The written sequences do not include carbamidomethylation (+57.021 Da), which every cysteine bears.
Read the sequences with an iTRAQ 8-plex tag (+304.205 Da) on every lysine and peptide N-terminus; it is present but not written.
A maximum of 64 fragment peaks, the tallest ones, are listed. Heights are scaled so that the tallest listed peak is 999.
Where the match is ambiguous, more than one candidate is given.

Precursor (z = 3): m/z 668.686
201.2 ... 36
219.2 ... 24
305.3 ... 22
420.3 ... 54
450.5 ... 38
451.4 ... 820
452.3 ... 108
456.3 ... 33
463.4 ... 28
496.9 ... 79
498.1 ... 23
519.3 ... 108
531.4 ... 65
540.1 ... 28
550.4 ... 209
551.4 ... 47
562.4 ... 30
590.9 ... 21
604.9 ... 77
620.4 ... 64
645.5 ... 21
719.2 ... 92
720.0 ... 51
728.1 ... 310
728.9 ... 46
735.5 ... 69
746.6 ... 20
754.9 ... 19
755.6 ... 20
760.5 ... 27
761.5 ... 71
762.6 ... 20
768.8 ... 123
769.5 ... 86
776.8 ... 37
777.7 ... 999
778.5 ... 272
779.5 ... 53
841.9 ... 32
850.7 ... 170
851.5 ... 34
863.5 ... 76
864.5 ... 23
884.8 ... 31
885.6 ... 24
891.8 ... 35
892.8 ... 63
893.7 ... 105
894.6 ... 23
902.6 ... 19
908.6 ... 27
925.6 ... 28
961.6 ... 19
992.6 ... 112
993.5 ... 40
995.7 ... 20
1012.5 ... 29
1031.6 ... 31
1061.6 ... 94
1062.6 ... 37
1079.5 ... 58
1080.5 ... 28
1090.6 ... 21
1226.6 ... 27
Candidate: DVTDQESFNNVK
Reliability: 99%
Chemical formula: C72[13C]14H138N22[15N]2O30 | Explained intensity: 76% | Cleavages seen: 10 of 11 | Termini: one end was not made by the enzyme | Order not fixed by the main ion series: none
Assigned peaks: 420.3 -> b(1) | 451.4 -> y(1) | 452.3 -> y(1) 13C | 463.4 -> y(5)++ | 496.9 -> b(6)++ | 519.3 -> b(2) | 531.4 -> b(7)-H2O++ | 550.4 -> y(2) | 551.4 -> y(2) 13C | 620.4 -> b(3) | 719.2 -> b(10)-H2O++ or b(10)-NH3++ | 728.1 -> b(10)++ | 735.5 -> b(4) | 760.5 -> y(4)-H2O | 761.5 -> y(4)-NH3 | 762.6 -> y(4)-NH3 13C | 768.8 -> b(11)-H2O++ or b(11)-NH3++ | 777.7 -> b(11)++ | 778.5 -> y(4) | 779.5 -> y(4) 13C | 863.5 -> b(5) | 864.5 -> b(5) 13C | 908.6 -> y(5)-NH3 | 925.6 -> y(5) | 992.6 -> b(6) | 993.5 -> b(6) 13C | 1012.5 -> y(6) | 1061.6 -> b(7)-H2O | 1079.5 -> b(7) | 1080.5 -> b(7) 13C | 1226.6 -> b(8)

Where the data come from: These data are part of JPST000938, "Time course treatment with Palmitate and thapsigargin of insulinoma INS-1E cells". Sampled organism(s): Rattus rattus. Proteolysis was carried out with trypsin. MS/MS on LTQ Orbitrap Velos, fragmentation by CID. Low-resolution MS/MS; allow 0.5 m/z on fragment masses.